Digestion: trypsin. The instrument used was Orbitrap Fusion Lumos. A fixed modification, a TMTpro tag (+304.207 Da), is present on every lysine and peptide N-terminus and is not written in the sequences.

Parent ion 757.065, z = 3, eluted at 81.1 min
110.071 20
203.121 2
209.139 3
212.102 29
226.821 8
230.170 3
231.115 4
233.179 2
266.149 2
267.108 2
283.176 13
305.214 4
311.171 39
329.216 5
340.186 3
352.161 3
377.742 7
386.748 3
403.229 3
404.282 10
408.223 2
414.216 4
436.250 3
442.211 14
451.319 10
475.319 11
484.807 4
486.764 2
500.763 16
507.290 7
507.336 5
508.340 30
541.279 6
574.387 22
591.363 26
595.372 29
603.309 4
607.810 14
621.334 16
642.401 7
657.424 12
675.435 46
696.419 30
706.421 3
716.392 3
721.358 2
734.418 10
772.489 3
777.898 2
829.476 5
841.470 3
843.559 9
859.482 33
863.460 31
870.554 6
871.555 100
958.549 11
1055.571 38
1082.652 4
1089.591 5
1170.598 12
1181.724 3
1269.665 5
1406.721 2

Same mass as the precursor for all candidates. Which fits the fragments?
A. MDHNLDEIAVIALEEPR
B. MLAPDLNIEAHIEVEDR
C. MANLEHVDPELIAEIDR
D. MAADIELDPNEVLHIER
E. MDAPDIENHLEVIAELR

Best fit: C

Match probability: 99%
Marked peaks: 1055.571 y9 | 863.460 b5 | 110.071 imm(H) | 500.763 b6++ | 621.334 b3 | 607.810 b8++ | 1170.598 y10 | 734.418 b4 | 507.290 b2 | 1269.665 y11 | 829.476 y7 | 603.309 y5 | 305.214 whole tag | 352.161 int HVD | 403.229 y3 | 436.250 b1 | 706.421 a4 | 716.392 y6 | 340.186 int PEL | 1406.721 y12